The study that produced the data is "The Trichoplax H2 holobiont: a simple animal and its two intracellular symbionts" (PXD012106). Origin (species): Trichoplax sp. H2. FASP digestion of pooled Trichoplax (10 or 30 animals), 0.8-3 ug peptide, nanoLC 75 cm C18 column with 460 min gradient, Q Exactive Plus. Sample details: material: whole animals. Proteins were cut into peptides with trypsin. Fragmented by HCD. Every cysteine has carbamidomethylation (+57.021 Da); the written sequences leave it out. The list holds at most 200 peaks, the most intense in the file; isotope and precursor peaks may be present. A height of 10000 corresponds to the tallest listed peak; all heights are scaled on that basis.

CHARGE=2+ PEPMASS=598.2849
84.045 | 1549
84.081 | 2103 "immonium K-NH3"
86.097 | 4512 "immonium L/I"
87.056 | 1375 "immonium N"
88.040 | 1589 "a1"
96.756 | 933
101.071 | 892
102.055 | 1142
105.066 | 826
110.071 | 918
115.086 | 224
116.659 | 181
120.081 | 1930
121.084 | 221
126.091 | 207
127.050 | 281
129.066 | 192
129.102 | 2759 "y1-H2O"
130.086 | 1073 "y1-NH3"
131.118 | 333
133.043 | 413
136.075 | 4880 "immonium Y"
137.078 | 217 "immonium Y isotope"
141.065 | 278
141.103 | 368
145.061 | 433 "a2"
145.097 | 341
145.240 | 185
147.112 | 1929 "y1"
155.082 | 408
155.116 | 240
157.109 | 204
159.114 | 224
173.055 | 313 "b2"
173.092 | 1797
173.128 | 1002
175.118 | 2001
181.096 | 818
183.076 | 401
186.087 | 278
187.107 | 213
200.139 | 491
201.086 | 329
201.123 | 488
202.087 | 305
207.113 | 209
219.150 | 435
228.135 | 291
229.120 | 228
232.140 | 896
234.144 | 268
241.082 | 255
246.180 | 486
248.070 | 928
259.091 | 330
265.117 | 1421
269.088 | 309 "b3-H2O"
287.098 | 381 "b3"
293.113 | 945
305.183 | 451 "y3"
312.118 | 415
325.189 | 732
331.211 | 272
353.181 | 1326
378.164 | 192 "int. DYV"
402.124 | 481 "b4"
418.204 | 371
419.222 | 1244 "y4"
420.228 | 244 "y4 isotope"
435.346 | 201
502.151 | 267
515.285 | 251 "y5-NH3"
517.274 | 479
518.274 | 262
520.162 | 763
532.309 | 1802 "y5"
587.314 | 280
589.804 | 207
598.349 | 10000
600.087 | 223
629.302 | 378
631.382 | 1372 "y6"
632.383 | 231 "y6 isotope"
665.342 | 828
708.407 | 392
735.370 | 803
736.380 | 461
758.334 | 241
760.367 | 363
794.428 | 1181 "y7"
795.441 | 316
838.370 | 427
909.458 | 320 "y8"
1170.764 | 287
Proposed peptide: DGNDYVINGTK, 99%
Modifications: none | Formula: C50H78N14O20 | Calculated mass: 1194.5517 Da | Error: +3.0 ppm | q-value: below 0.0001 | Source protein: Short/branched chain specific acyl-CoA dehydrogenase, mitochondrial (TRIADDRAFT_19851, B3RK82) | Measured neutral mass: 1194.555 Da